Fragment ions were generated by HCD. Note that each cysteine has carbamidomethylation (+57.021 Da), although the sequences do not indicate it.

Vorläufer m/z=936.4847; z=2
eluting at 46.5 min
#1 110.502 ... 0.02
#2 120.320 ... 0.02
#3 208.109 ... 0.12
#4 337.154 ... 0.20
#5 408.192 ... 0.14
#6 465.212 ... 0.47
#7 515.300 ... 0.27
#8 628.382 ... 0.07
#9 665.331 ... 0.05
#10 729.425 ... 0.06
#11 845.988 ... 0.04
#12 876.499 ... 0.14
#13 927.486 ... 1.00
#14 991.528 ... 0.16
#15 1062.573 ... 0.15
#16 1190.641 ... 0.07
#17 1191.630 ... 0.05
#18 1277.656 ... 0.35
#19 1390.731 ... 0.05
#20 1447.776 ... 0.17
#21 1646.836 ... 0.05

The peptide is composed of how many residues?
A total of 18 residues.

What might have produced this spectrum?
QPQAGLSQAN(+0.98)FTLGPVSR
P(correct): 99%

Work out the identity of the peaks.
208.11 [b2-H2O] | 337.15 [b3-NH3] | 408.19 [b4-NH3] | 465.21 [b5-NH3] | 515.30 [y5] | 628.38 [y6] | 665.33 [b7-NH3] | 729.43 [y7] | 876.50 [y8] | 927.49 [p-H2O++] | 991.53 [y9] | 1062.57 [y10] | 1190.64 [y11] | 1277.66 [y12] | 1390.73 [y13] | 1447.78 [y14] | 1646.84 [y16]

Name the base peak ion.
The signal at m/z 927.486 is annotated p-H2O++: the whole peptide after loss of water.

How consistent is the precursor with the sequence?
The deviation from the calculated m/z of 936.4841 is +0.6 ppm.

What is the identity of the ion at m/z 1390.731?
It is y13 at m/z 1390.731: the last 13 residues (LSQANFTLGPVSR), charge 1+.

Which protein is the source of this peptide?
Leukocyte immunoglobulin-like receptor subfamily A member 1 (LILRA1, O75019), residues 272 to 289; the same sequence is also encoded elsewhere (other genes: 4).